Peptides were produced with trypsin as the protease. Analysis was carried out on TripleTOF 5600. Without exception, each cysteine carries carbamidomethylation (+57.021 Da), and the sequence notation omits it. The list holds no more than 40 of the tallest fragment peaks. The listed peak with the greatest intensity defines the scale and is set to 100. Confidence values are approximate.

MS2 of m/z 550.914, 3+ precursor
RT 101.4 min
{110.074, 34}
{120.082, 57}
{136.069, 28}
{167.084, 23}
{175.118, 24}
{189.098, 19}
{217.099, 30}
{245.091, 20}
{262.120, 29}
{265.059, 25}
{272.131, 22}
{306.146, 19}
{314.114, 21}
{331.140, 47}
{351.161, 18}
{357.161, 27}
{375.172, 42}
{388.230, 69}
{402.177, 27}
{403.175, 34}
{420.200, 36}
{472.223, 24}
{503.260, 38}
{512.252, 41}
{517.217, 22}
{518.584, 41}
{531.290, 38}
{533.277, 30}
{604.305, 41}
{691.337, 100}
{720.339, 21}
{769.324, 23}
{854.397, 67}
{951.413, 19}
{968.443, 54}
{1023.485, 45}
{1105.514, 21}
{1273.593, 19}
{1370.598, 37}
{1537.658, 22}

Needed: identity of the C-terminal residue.
R, that is, arginine.

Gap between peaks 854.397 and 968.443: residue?
That is a gap of 114.046, so it matches asparagine (N) (residue mass 114.043).

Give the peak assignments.
175.12 is y(1), 388.23 is y(3), 503.26 is y(4), 604.31 is y(5), 691.34 is y(6), 854.40 is y(7), 968.44 is y(8), 1105.51 is y(9), 1273.59 is y(11), 1537.66 is y(13), 769.32 is y(13)^2, 272.13 is y(2)-17, 951.41 is y(8)-17, 720.34 is y(13)-98^2, 420.20 is int. PAHN

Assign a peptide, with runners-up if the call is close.
IPS[Phospho]PAHNYSTDVNR (prob. 99%)

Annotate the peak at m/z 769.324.
Ion: y(13)^2. m/z: 769.324. Corresponds to the last 13 residues (PSPAHNYSTDVNR), charge 2+.

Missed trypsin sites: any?
No missed cleavages.